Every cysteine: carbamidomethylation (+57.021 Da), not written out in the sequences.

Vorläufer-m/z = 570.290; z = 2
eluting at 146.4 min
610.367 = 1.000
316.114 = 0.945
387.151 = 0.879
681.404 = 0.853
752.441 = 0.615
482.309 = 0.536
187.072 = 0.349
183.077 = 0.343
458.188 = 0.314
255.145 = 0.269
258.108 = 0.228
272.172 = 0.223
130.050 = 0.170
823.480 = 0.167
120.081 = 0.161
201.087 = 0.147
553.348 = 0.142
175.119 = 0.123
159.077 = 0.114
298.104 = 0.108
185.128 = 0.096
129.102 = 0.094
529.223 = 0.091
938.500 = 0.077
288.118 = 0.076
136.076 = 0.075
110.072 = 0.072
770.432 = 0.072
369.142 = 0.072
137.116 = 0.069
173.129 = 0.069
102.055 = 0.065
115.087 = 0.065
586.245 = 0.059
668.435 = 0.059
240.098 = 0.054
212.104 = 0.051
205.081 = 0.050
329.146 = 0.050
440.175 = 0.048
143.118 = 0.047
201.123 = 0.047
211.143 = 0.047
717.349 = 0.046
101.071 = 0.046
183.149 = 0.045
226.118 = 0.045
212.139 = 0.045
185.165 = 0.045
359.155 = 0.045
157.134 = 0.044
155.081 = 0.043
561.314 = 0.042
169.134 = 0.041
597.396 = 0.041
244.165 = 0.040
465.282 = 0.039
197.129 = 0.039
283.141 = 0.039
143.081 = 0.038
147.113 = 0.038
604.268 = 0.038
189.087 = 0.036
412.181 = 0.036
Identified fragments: 175.119 is y1, 272.172 is y2, 482.309 is y4, 553.348 is y5, 610.367 is y6, 681.404 is y7, 752.441 is y8, 823.480 is y9, 938.500 is y10, 255.145 is y2-NH3, 465.282 is y4-NH3, 115.087 is internal-AA-CO, 143.081 is internal-AA, 159.077 is internal-AD-CO, 183.149 is internal-PL-CO, 187.072 is internal-AD, 211.143 is internal-PL, 226.118 is internal-GAP, 258.108 is internal-ADA, 329.146 is internal-ADAA
Putative peptide: (+43.01)-SADAAAGAPLPR (confidence 0.90)
Elemental formula: C47H78N16O17
Bond coverage: 9 of 11
Source protein: Na(+)/H(+) exchange regulatory cofactor NHE-RF1 (NHERF1, O14745)
Protein positions: 2-13
Species: Homo sapiens
Precursor neutral mass: 1138.565 Da
Residues the ladder does not order: S1-A2, P9-L10

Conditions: The sample derives from Homo sapiens. Sample details: material: formalin-fixed paraffin-embedded tumor tissue; clinical group: diffuse large B-cell lymphoma; mixed: patient tumor and super-SILAC cell line standard; extract: tryptic peptides, strong anion exchange fractionation. The peptides result from digestion with trypsin. Peptides were fragmented with HCD.